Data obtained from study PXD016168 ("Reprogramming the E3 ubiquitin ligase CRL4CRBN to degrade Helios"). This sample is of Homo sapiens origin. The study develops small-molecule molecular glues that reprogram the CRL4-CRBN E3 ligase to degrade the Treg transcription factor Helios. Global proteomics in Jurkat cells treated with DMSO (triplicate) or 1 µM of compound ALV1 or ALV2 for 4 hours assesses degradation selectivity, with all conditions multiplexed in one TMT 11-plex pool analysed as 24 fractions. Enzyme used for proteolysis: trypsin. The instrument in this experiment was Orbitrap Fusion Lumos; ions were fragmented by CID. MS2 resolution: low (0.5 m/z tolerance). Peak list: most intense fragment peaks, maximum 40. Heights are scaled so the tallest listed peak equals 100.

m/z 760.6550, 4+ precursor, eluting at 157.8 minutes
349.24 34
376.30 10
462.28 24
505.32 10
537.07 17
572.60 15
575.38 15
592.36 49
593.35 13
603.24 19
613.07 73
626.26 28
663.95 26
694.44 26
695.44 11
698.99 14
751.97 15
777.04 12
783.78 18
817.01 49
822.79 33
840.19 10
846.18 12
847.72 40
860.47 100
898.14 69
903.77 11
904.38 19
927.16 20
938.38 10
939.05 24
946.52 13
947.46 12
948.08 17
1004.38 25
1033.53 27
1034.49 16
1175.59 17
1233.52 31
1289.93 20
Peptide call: [+229.1629]-THLLPQTGFPEDQLSLSDQQILSSR [90%]
Chemical formula: C130[13C]4H216N35[15N]O44; Error: +1.1 ppm; Cleavages seen: 9 of 24; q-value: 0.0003
Matched peaks: 349.24: y3+; 462.28: y4+; 575.38: y5+; 613.07: b9++; 694.44: b4+; 695.44: b4+ isotope; 783.78: b12++; 847.72: b13++; 903.77: y24+++ or b14++; 946.52: y8+; 1004.38: b16++; 1033.53: y9+; 1034.49: y9+ isotope; 1233.52: y11+ or b20++; 1289.93: b21++